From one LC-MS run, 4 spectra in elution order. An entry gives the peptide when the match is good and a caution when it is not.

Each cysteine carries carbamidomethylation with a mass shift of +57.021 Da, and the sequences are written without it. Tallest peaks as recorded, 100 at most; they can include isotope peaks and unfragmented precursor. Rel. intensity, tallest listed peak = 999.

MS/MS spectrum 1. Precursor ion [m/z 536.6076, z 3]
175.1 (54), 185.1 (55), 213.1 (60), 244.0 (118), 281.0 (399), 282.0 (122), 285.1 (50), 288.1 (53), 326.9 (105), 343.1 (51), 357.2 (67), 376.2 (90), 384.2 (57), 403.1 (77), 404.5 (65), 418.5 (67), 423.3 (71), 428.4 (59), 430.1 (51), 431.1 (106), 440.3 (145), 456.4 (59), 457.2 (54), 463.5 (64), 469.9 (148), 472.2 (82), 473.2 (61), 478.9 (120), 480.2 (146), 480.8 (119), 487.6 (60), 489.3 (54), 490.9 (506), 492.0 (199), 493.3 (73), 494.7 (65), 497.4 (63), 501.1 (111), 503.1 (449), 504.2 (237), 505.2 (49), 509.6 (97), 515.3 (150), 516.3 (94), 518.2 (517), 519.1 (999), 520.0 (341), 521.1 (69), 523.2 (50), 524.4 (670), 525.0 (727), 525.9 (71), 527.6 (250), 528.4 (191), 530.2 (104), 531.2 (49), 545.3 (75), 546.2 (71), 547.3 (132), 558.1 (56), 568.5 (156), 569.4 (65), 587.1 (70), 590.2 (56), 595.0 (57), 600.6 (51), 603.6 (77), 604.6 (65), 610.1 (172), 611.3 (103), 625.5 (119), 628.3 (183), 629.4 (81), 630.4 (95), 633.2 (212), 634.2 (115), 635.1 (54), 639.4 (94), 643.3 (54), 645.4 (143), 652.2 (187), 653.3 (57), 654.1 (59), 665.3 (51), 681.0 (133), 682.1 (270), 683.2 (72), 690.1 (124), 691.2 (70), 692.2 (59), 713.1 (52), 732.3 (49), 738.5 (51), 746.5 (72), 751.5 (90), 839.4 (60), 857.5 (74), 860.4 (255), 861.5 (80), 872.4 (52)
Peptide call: DNTALLTQVQTTM[Oxidation]R
Reliability: confident
Precursor error: +1.6 ppm | Taxon: Mus musculus
Identified fragments:
  175.1 y1
  326.9 y5++
  376.2 y6++
  423.3 y3
  440.3 y7++
  469.9 b9-H2O++
  478.9 b9++
  490.9 y8++
  515.3 b5
  524.4 y4
  547.3 y9++
  628.3 b6
  629.4 b6 13C
  639.4 y11++
  652.2 y5
  653.3 y5 13C
  690.1 y12++
  751.5 y6
  857.5 b8

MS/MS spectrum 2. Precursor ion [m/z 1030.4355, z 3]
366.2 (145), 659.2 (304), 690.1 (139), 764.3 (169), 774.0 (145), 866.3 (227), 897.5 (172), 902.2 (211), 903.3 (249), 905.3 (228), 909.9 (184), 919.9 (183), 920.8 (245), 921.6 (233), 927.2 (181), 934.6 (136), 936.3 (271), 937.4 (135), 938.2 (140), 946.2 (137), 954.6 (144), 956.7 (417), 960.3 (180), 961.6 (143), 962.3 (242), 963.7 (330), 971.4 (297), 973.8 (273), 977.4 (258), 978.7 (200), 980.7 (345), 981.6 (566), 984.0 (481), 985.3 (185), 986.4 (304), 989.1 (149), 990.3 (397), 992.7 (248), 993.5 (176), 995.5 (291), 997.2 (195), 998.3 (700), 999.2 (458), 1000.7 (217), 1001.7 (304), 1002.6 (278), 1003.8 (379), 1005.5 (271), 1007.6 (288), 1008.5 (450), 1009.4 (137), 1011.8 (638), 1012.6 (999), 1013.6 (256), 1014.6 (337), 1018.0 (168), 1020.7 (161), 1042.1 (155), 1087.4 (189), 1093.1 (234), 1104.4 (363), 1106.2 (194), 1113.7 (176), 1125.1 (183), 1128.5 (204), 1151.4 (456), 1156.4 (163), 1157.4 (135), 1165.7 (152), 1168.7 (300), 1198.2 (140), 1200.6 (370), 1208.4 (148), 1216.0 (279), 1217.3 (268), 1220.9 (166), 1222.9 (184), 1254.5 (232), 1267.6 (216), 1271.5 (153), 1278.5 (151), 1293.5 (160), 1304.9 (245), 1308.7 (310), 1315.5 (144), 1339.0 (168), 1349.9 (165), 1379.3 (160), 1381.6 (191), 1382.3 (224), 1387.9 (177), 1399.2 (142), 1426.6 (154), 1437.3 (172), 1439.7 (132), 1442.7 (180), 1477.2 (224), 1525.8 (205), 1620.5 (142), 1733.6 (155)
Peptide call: [Acetyl]-VSVM[Oxidation]NTVDTSHEDM[Oxidation]IHDAQMDYYGTR
Reliability: probable
Could also be: [Acetyl]-VSVM[Oxidation]NTVDTSHEDMIHDAQM[Oxidation]DYYGTR (unlikely)
Precursor error: -0.1 ppm | Taxon: Mus musculus
Identified fragments for the leading candidate:
  659.2 y5
  866.3 y14++
  905.3 y7
  954.6 y24+++
  1005.5 b9
  1093.1 b19++
  1104.4 y9
  1151.4 y19++
  1200.6 y20++
  1216.0 b21++
  1379.3 b23++
  1381.6 y23++
  1620.5 b14
  1733.6 b15

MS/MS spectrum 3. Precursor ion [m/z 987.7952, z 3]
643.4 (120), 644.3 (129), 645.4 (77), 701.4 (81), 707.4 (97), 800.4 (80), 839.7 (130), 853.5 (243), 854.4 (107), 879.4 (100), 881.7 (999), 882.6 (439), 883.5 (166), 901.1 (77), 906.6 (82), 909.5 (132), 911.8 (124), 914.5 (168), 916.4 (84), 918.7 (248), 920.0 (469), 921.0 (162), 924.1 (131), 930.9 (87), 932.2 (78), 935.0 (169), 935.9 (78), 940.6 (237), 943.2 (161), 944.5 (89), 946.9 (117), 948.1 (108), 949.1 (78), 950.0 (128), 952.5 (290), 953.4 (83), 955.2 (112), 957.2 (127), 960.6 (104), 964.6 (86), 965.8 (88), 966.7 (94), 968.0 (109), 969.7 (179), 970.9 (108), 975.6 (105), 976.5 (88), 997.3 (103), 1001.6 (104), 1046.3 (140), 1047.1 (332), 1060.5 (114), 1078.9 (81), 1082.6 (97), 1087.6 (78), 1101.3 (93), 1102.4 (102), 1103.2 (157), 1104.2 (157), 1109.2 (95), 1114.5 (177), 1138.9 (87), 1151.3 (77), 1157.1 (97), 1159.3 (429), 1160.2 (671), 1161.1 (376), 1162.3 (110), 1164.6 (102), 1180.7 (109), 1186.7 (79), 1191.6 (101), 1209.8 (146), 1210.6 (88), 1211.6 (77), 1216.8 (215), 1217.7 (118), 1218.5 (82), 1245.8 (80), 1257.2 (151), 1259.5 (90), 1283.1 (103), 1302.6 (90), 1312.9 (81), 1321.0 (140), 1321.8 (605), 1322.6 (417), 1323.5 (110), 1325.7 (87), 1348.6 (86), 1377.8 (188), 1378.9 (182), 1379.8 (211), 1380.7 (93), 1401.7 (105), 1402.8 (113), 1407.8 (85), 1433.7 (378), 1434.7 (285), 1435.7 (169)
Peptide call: GFDPLLNLVLDGTM[Oxidation]EYMRDPDDQYK
Reliability: possible
Could also be: GFDPLLNLVLDGTMEYM[Oxidation]RDPDDQYK (unlikely)
Taxon: Mus musculus
Identified fragments for the leading candidate:
  643.4 b6
  881.7 y22+++
  920.0 y23+++
  940.6 y15++
  1082.6 b10
  1103.2 y18++
  1151.3 y19-H2O++
  1160.2 y19++
  1216.8 y20++
  1321.8 y22++

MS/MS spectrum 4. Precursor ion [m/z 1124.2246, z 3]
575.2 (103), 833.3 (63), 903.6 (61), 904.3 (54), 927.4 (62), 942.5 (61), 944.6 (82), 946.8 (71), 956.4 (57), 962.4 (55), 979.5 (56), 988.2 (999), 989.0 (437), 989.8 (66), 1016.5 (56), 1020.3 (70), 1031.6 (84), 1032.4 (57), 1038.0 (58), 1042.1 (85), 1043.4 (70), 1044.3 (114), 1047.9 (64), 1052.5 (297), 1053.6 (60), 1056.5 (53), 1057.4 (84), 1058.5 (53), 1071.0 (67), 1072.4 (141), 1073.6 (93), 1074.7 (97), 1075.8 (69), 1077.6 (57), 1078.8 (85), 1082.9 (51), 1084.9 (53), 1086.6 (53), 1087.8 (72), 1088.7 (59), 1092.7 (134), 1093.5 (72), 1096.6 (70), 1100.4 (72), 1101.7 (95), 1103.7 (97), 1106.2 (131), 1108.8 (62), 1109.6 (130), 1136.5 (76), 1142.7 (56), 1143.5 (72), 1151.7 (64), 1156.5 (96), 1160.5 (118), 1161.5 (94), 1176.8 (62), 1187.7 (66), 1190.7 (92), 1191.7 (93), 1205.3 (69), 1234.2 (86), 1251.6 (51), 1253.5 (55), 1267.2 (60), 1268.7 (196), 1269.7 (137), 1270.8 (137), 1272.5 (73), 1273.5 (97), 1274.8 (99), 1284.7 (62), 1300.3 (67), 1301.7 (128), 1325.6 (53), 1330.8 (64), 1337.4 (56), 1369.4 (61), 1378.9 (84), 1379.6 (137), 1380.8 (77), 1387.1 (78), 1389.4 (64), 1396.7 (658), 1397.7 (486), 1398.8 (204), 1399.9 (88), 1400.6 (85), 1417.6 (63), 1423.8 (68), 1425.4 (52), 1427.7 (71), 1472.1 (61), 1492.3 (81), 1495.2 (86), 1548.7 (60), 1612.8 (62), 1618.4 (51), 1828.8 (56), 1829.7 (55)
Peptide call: EALNIGLTDEVLQPSDETTALEQAQEWLEK
Reliability: probable
Precursor error: +1.7 ppm | Taxon: Mus musculus
Identified fragments:
  575.2 y4
  927.4 b9
  988.2 y17++
  1031.6 y8
  1032.4 y8 13C
  1052.5 y18++
  1056.5 b10
  1106.2 b21++
  1143.5 y9-NH3
  1160.5 y9
  1161.5 y9 13C
  1251.6 b12-NH3
  1268.7 b12
  1269.7 b12 13C
  1273.5 y10
  1330.8 y23++
  1379.6 b13-NH3
  1380.8 b13-NH3 13C
  1387.1 y24++
  1396.7 b13
  1397.7 b13 13C
  1427.7 y12-H2O

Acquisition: The material is from Mus musculus. Sample details: material: aortic arch; genotype: Ldlr knockout; medium: high-fat diet; time: 15 weeks of treatment; treatment: control antisense oligonucleotide (ASO-CT). The peptides result from digestion with trypsin. Spectra were acquired by CID fragmentation; the instrument was Orbitrap Fusion Lumos. Fragment m/z values are accurate only to about 0.5.